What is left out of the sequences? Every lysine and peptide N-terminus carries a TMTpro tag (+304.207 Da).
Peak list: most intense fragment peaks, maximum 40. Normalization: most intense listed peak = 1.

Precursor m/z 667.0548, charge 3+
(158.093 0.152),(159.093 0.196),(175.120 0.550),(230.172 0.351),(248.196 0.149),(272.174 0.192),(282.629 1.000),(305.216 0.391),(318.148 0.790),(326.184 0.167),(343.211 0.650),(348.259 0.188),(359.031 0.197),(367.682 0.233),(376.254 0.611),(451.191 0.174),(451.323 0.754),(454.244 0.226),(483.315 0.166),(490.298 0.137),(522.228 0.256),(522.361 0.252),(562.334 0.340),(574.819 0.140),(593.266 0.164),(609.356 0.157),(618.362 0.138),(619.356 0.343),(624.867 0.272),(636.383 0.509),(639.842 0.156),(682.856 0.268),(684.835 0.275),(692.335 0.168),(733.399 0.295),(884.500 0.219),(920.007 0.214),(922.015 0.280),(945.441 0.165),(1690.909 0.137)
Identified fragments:
451.323 y1+
522.361 y2+
574.819 b7++
682.856 b9++
305.216 intact tag
Top hit: LRNTETEESLAK (90%)
PTMs: only the fixed ones | Elemental formula: C73[13C]14H149N19[15N]4O29 | Mass error: +9.1 ppm | Intensity explained: 15% | Cleavages seen: 4 of 11 | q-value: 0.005 | Species: Mus musculus | Neutral mass: 1998.143 Da

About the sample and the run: Sample source (organism): Mus musculus. The sample: run type: fraction series; material: cerebellum; fraction: 64. For digestion, trypsin was used. Spectra from Orbitrap Exploris 480, fragmentation method HCD.